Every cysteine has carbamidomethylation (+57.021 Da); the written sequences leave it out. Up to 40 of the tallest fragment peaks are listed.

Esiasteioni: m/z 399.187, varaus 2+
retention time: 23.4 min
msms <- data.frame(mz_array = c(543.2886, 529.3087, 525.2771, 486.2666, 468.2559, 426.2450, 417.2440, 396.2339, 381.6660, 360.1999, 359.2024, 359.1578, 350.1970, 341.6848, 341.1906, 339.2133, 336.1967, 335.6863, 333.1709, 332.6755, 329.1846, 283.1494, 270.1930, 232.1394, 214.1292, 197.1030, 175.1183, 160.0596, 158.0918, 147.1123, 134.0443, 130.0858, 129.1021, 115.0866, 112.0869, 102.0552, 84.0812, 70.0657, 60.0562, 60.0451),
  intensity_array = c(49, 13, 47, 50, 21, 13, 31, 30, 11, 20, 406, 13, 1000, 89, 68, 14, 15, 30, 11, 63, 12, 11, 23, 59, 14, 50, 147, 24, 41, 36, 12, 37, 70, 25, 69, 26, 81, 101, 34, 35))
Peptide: unassigned
Measured neutral mass: 796.359 Da

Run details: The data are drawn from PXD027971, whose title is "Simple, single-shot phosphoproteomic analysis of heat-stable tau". Species in the dataset: Macaca mulatta and Rattus norvegicus. Sample conditions: material: dorsolateral prefrontal cortex; time: 7 years of age; age group: young; extract: heat-stable fraction, TiO2 phosphopeptide enrichment. Digestion of the proteins employed trypsin. Spectra were acquired on Q Exactive.